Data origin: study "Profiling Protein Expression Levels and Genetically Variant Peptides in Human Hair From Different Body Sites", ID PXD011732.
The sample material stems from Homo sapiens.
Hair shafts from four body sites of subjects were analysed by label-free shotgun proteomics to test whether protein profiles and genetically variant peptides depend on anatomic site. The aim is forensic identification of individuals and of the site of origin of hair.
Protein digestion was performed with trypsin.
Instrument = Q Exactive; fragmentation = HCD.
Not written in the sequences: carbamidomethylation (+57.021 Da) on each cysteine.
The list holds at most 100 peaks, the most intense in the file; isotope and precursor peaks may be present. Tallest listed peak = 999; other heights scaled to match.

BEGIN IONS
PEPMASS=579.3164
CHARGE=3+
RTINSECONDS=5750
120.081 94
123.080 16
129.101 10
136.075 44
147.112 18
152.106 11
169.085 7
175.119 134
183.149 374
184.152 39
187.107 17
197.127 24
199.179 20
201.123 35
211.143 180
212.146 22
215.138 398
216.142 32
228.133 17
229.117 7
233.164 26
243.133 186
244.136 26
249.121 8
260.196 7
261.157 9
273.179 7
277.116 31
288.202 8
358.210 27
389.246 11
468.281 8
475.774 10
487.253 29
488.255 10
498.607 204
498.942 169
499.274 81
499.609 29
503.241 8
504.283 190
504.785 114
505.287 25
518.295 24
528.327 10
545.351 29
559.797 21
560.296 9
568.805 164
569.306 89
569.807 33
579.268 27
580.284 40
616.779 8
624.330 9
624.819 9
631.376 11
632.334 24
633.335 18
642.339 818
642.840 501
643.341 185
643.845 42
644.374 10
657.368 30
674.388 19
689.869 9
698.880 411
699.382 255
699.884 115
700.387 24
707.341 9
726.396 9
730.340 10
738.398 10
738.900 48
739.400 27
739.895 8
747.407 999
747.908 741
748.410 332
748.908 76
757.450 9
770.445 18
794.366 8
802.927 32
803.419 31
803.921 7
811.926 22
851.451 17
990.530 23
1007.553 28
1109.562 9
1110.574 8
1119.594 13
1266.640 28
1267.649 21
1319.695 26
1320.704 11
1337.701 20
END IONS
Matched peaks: 175.119 y1 +R, 545.351 y4 +TLR, 273.179 y4++, 674.388 y5 +E, 475.774 y7++ +YI, 1007.553 y8 +G, 504.283 y8++, 568.805 y9++ +E, 642.339 y10++ +F, 698.880 y11++ +L, 747.407 y12++ +P, 498.607 y12+++, 811.926 y13++ +E, 243.133 b2 +LE, 528.327 y4-NH3, 657.368 y5-NH3, 770.445 y6-NH3, 990.530 y8-NH3, 559.797 y9-H2O++, 1266.640 y10-NH3, 689.869 y11-H2O++, 738.398 y12-H2O++, 738.900 y12-NH3++, 802.927 y13-H2O++, 803.419 y13-NH3++, 215.138 a2, 183.149 PL-CO internal, 211.143 PL internal, 233.164 LF-CO internal, 249.121 FE-CO internal, 261.157 LF internal, 277.116 FE internal, 358.210 PLF internal, 487.253 EPLF internal, 707.341 PLFEGY internal, 120.081 imm F, 136.075 imm Y, 184.152 PL-CO internal M+1, 212.146 PL internal M+1, 216.142 a2 M+1, 244.136 b2 M+1, 488.255 EPLF internal M+1, 498.942 y12+++ M+1, 499.274 y12+++ M+2, 499.609 y12+++ M+3, 504.785 y8++ M+1, 505.287 y8++ M+2, 560.296 y9-H2O++ M+1, 569.306 y9++ M+1, 569.807 y9++ M+2, 642.840 y10++ M+1, 643.341 y10++ M+2, 643.845 y10++ M+3, 699.382 y11++ M+1, 699.884 y11++ M+2, 700.387 y11++ M+3, 739.400 y12-NH3++ M+1, 739.895 y12-NH3++ M+2, 747.908 y12++ M+1, 748.410 y12++ M+2, 748.908 y12++ M+3, 803.921 y13-NH3++ M+1, 1267.649 y10-NH3 M+1
Proposed sequence: LEPLFEGYIETLRR 0.99
Theoretical neutral mass: 1734.9305 Da; Precursor error: -1.8 ppm; Matched intensity: 93%; Specificity: one end was not made by the enzyme; Stretches of unproven order: Y8-I9, T11-R13